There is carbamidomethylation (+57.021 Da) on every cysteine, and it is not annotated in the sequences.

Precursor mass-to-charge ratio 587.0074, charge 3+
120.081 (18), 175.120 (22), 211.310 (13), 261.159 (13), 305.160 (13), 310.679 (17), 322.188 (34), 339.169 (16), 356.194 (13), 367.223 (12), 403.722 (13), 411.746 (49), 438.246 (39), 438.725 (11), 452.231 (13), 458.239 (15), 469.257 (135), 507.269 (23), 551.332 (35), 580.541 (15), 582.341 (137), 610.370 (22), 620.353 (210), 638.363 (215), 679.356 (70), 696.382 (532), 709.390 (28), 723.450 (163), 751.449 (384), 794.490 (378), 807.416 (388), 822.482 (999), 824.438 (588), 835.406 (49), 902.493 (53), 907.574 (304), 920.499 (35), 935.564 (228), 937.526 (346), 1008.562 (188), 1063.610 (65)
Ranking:
  RPPSISLALQNLFFR - confident
Monoisotopic mass: 1757.9941 Da
Error: +3.6 ppm
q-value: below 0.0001
Protein: Ubiquitin carboxyl-terminal hydrolase family 2 protein (BN1205_083190, V4ZIR0)
Stretches of unproven order: R1-S4
Fragment matches: 120.08 -> imm(F); 175.12 -> y1; 261.16 -> int(LF); 305.16 -> y2-NH3; 310.68 -> b6-H2O++; 322.19 -> y2; 356.19 -> int(LQN); 367.22 -> b7-H2O++; 411.75 -> b8++; 438.25 -> b4; 452.23 -> y3-NH3; 469.26 -> y3; 551.33 -> b5; 582.34 -> y4; 610.37 -> a6; 620.35 -> b6-H2O; 638.36 -> b6; 679.36 -> y5-NH3; 696.38 -> y5; 723.45 -> a7; 751.45 -> b7; 794.49 -> a8; 807.42 -> y6-NH3; 822.48 -> b8; 824.44 -> y6; 907.57 -> a9; 920.50 -> y7-NH3; 935.56 -> b9; 937.53 -> y7; 1008.56 -> y8

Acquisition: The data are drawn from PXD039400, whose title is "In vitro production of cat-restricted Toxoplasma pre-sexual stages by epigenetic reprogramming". Species in the dataset: Homo sapiens and Toxoplasma gondii RH. Recorded for this sample: strain: RH AP2XII-1 mAID / AP2XI-2 mAID; material: infected human foreskin fibroblast cells; genotype: AP2XII-1 and AP2XI-2 conditional double knockdown (auxin-inducible degron); treatment: indole-3-acetic acid (AP2 depletion); time: 48 h; medium: DMEM with 10% fetal bovine serum. The protease here was trypsin. Measured on Q Exactive HF.